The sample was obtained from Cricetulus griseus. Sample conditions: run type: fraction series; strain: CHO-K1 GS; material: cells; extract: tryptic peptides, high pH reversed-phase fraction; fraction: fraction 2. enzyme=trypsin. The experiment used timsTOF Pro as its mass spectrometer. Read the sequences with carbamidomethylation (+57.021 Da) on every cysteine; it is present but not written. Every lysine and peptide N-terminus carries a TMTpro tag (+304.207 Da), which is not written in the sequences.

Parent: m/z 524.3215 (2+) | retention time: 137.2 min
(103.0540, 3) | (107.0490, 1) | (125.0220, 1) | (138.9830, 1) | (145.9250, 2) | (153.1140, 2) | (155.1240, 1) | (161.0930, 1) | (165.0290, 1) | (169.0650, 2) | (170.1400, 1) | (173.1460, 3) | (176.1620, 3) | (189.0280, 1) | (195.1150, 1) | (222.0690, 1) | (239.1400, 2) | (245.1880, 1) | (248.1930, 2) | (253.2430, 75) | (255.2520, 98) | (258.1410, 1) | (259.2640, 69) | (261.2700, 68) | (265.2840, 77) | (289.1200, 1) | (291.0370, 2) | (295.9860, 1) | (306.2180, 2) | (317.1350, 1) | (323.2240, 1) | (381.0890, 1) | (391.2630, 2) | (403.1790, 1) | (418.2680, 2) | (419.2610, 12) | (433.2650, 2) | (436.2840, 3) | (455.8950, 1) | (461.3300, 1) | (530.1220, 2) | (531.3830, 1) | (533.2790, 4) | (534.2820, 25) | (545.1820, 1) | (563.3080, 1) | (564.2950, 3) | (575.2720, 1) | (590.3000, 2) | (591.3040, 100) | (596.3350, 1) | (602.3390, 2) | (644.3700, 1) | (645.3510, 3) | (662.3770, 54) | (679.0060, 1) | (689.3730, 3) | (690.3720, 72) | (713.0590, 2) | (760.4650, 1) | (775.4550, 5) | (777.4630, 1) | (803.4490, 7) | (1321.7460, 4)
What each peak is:
245.1880 → y2
391.2630 → a1
419.2610 → b1
534.2820 → b2
563.3080 → a3
591.3040 → b3
662.3770 → a4
690.3720 → b4
803.4490 → b5
Matches:
- NDGVLLL [80%]